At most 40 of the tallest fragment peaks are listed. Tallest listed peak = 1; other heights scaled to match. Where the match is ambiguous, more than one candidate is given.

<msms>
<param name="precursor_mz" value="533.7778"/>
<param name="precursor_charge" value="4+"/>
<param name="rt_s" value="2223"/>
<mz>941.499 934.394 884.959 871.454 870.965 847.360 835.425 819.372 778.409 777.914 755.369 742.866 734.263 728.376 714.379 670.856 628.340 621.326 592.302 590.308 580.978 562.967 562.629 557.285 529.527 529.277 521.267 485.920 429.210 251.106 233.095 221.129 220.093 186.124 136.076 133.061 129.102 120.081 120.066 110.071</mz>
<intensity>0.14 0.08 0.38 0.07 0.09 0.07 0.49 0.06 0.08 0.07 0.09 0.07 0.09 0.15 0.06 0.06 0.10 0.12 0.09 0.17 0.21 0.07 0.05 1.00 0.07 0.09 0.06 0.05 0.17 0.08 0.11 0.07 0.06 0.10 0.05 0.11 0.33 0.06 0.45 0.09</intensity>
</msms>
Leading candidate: GKQDPKRHLEEHVDVLMT
ID confidence: 90%
Molecular formula: C91H150N28O29S | Monoisotopic mass: 2131.0844 Da | Precursor mass error: -1.1 ppm | Explained intensity: 64% | Backbone bonds with an ion: 8 of 17 | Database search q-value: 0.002 | Protein: 26S proteasome non-ATPase regulatory subunit 14 (PSMD14, O00487) | Measured neutral mass: 2131.082 Da
Peak annotations: b14^3+ (557.285), b14^2+ (835.425), y1 (120.066), b15^2+ (884.959), b15^3+ (590.308), b4 (429.210), b12^2+ (728.376), b16^2+ (941.499), y2-H2O (233.095), b2 (186.124), imm H (110.071), prec-H2O^4+ (529.277), y2 (251.106), b13^2+ isotope (778.409), prec-NH3^4+ (529.527), b13^2+ (777.914), b12^3+ (485.920)

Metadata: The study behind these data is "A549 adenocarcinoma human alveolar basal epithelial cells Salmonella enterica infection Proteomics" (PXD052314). Organisms in this study: Escherichia coli and Homo sapiens. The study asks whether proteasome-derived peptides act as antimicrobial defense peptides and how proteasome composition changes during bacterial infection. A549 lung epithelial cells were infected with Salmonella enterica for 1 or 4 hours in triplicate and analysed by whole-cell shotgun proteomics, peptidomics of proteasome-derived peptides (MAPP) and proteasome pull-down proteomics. Conditions of this sample: strain: A549; material: cells. No protease step here; the peptides were measured undigested. Setup: Orbitrap Exploris 480, HCD.